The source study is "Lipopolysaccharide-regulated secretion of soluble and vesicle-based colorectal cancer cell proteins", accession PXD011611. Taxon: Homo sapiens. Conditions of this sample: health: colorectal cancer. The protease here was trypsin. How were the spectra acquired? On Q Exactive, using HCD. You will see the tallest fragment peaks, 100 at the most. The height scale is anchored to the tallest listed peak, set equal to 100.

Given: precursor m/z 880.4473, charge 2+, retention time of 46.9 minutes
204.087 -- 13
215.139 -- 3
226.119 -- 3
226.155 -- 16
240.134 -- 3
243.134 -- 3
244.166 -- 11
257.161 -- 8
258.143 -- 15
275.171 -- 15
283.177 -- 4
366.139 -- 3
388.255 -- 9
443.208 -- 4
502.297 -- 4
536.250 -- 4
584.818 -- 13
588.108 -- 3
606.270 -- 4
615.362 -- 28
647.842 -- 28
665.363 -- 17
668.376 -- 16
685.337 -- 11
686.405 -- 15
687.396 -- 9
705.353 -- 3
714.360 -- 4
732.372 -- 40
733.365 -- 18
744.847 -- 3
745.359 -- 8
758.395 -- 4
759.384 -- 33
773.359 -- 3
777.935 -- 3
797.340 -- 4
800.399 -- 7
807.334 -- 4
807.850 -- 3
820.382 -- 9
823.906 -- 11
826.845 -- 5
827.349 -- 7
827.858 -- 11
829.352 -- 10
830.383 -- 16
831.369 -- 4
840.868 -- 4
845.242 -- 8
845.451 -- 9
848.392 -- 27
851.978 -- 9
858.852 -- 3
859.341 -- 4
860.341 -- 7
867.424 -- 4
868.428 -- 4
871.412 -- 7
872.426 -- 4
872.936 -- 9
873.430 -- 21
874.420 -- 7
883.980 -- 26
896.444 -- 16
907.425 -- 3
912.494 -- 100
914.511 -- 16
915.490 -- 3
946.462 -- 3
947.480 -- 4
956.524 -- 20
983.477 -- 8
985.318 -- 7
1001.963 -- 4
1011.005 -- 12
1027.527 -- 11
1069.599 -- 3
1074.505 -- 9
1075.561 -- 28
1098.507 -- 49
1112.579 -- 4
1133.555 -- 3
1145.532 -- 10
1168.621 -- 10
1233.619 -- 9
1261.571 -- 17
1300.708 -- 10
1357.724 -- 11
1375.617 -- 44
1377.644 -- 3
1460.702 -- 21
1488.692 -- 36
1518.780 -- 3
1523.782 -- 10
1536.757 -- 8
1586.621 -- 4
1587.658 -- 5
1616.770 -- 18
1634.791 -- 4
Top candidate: IEC(+57.02)GPKYPEAPPFVR (confidence 99%)
Chemical formula: C81H122N20O22S; Precursor mass error: +2.1 ppm; Matched intensity: 29%; Bonds covered: 8 of 14; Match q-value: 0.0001; From protein: Ubiquitin-conjugating enzyme E2 variant 1 (UBE2V1, Q13404); Organism: Homo sapiens; Measured neutral mass: 1758.880 Da
Fragment annotation: y5 = 615.362, y6 = 686.405, y8 = 912.494, y9 = 1075.561, y11 = 1300.708, y12 = 1357.724, y13^2 = 759.384, y14^2 = 823.906, b2 = 243.134, b6 = 685.337, b7 = 848.392, b9 = 1074.505, b10 = 1145.532, y2-NH3 = 257.161, b7-H2O = 830.383, b7-NH3 = 831.369, a2 = 215.139, int. GPK = 283.177, int. C(+57.02)GPK = 443.208